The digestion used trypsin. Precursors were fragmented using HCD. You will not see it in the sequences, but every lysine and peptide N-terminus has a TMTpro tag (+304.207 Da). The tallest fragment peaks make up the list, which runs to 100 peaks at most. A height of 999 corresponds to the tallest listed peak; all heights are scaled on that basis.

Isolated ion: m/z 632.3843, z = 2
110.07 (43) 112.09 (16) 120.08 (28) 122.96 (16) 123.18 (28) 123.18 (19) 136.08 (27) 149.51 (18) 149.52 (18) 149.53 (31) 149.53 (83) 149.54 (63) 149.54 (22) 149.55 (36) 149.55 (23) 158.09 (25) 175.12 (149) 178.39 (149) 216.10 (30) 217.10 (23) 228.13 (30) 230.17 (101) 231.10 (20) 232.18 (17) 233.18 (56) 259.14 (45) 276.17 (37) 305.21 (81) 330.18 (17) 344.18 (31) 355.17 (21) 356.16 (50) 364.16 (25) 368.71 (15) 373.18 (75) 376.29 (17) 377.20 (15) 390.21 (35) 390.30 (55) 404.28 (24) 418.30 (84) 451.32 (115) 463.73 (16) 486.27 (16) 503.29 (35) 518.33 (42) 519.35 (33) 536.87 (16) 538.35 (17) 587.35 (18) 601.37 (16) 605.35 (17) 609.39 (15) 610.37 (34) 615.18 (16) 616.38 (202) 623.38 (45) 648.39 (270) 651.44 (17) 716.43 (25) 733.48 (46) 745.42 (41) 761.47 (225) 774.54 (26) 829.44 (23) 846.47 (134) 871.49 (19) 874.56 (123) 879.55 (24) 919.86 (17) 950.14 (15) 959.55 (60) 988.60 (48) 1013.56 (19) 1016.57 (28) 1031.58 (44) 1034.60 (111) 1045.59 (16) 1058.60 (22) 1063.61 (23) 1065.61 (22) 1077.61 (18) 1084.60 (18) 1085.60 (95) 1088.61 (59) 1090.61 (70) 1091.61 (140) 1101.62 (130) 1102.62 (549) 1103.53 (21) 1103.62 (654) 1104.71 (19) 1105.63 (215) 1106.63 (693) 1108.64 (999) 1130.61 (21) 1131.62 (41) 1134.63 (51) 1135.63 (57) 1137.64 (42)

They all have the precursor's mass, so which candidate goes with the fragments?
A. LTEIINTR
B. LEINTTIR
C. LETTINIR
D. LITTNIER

Answer: A
For the b and y ions, the match counts are 13 for A, 3 for B, 5 for C and 4 for D.

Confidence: 0.99
Marked peaks: 112.09 -> imm R-NH3, 158.09 -> y_1-NH3, 175.12 -> y_1, 259.14 -> y_2-NH3, 276.17 -> y_2, 305.21 -> intact tag, 344.18 -> internal-TEI, 373.18 -> y_3-NH3, 390.21 -> y_3, 390.30 -> a_1, 418.30 -> b_1, 486.27 -> y_4-NH3, 503.29 -> y_4, 519.35 -> b_2, 616.38 -> y_5, 623.38 -> p-H2O++, 648.39 -> b_3, 733.48 -> a_4, 745.42 -> y_6, 761.47 -> b_4, 829.44 -> y_7-NH3, 846.47 -> y_7, 874.56 -> b_5, 988.60 -> b_6